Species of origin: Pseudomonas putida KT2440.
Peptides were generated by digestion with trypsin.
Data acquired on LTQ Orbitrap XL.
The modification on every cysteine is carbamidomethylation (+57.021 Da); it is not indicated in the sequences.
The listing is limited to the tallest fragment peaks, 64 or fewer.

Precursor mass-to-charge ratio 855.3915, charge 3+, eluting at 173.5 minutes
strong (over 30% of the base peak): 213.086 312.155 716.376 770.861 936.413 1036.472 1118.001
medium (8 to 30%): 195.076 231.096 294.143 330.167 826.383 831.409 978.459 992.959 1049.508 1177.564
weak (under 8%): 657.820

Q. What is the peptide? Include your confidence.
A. ETVYSLSDEPEHQAFDPIEAMR
P(correct): 85%
Other contenders: ETVYSLSDEPEHQAFDPLEAMR (confidence 10%)
Mass alone cannot separate the I and L versions.

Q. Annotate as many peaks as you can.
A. 716.376 = y6 | 1036.472 = y18++ | 936.413 = y16++ | 213.086 = b2-H2O | 312.155 = b3-H2O | 1118.001 = y19++ | 770.861 = y13++ | 992.959 = y17++ | 1049.508 = y9 | 1177.564 = y10 | 231.096 = b2 | 330.167 = b3 | 978.459 = y8 | 826.383 = y14-H2O++ | 831.409 = y7 | 657.820 = y11++

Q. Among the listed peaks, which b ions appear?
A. b2 and b3.

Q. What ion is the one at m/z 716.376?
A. Ion y6 is the peak at m/z 716.376: the last 6 residues (PIEAMR), charge 1+.

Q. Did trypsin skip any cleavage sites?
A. Count: 0.

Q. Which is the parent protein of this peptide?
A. Phenylalanine-4-hydroxylase (phhA, Q88EH3), residues 189 to 210.